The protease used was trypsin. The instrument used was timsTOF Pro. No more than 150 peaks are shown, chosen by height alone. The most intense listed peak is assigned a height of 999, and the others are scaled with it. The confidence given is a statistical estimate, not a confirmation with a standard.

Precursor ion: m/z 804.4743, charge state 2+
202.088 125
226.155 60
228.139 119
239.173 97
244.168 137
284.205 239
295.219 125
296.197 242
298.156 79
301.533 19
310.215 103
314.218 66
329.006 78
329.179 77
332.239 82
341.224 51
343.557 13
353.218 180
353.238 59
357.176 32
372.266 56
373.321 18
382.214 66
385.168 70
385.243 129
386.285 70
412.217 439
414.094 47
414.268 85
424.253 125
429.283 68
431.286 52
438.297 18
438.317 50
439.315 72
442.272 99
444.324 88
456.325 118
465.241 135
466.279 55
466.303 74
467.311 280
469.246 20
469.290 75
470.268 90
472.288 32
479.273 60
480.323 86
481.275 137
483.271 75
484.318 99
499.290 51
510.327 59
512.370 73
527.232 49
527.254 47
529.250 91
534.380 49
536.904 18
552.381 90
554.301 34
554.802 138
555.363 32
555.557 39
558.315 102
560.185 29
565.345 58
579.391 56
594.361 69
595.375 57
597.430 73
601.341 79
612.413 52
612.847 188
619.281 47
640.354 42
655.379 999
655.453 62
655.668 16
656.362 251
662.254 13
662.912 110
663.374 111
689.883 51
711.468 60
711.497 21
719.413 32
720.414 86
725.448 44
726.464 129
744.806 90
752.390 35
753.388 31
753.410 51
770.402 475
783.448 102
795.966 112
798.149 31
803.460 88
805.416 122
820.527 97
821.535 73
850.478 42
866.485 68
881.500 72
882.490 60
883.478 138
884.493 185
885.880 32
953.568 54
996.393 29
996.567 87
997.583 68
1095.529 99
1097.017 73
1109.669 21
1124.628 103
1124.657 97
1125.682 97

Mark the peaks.
  244.168 y2
  372.266 y3
  429.283 y4
  558.315 y5
  655.379 y6
  770.402 y7
  883.478 y8
  996.567 y9
  1124.628 y10
  719.413 y13^2+
  385.243 b4
  484.318 b5
  725.448 b7
  953.568 b9
  226.155 y2-18
  752.390 y7-18
  554.301 y10-17^2+
  466.303 b5-18
  594.361 b6-18
  820.527 b8-18
  795.966 prec-17^2+
  329.179 internal-TVQ
  412.217 internal-PEGK
  753.388 y7-18 M+1
  821.535 b8-18 M+1

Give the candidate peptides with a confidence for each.
GLLTVQILDPEGKPK
Reliability: 0.99
Close rivals: none found